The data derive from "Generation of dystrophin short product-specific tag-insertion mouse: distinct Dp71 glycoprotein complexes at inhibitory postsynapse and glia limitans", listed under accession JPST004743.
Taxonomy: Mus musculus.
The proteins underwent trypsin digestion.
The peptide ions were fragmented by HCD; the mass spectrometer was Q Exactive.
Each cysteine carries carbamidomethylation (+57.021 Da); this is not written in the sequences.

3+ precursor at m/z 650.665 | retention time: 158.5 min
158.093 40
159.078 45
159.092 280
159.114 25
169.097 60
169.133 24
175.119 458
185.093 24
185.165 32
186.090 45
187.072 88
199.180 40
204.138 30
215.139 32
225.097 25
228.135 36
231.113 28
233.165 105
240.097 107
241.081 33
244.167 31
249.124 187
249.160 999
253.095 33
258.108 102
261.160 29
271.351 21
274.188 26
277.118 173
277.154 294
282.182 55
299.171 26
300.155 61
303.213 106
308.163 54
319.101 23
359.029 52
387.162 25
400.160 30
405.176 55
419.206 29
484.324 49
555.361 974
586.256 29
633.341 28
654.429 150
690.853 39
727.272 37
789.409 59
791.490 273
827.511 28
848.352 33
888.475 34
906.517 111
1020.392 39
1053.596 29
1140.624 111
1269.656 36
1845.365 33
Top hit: YLFEQESFDHVPALVR
Assignment confidence: 99%
Calculated monoisotopic mass: 1948.9683 Da
Share of listed intensity explained: 74%
Cleavages seen: 10 of 15
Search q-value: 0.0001
Protein: SH2 domain-containing protein 3C (Sh2d3c, Q9QZS8)
Position in protein: 278-293
Organism: Mus musculus
Marked peaks: 158.093 is y1-NH3 | 169.097 is internal-PA | 175.119 is y1 | 225.097 is internal-DH-CO | 233.165 is internal-LF-CO | 240.097 is internal-EQ-H2O | 249.124 is internal-FE-CO | 249.160 is a2 | 253.095 is internal-DH | 258.108 is internal-EQ | 261.160 is internal-LF | 274.188 is y2 | 277.118 is internal-FE | 277.154 is b2 | 282.182 is internal-PAL | 400.160 is internal-FDH | 405.176 is internal-FEQ | 555.361 is y5 | 654.429 is y6 | 690.853 is y12-NH3++ | 791.490 is y7 | 906.517 is y8 | 1053.596 is y9 | 1140.624 is y10 | 1269.656 is y11